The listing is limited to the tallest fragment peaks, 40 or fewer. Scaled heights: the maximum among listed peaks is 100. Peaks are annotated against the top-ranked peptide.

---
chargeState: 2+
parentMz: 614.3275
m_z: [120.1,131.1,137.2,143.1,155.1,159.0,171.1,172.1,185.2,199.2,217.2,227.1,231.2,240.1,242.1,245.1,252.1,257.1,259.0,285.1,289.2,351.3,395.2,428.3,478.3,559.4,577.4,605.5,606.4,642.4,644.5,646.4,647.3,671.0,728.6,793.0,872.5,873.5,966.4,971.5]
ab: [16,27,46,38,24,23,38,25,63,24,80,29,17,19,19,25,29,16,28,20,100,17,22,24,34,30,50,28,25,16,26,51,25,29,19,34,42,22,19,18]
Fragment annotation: 137.2 [y1-18], 143.1 [a2], 155.1 [y1], 171.1 [b2], 242.1 [b3], 252.1 [y2], 478.3 [y4], 605.5 [p-18^2], 646.4 [y6], 647.3 [y6 isotope], 872.5 [y8], 873.5 [y8 isotope]
Best match: GLANPEPAPEPK(+8.01)
Est. probability: 0.99
Formula: C48[13C]6H86N12[15N]2O18; Calculated monoisotopic mass: 1226.6387 Da; Mass error: +1.5 ppm; Bonds covered: 7 of 11; Protein: Protein transport protein Sec16A (SEC16A, O15027); Position in protein: 2253-2264; Species: Homo sapiens; Neutral mass: 1226.640 Da

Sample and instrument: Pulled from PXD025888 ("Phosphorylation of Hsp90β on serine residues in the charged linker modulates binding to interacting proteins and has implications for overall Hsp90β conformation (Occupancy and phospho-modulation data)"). The sample was prepared from Homo sapiens. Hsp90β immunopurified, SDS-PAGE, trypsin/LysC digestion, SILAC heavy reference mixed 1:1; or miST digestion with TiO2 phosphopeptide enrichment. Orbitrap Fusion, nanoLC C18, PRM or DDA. Spectra from Orbitrap Fusion. The fragment scans are low resolution (about ±0.5 m/z).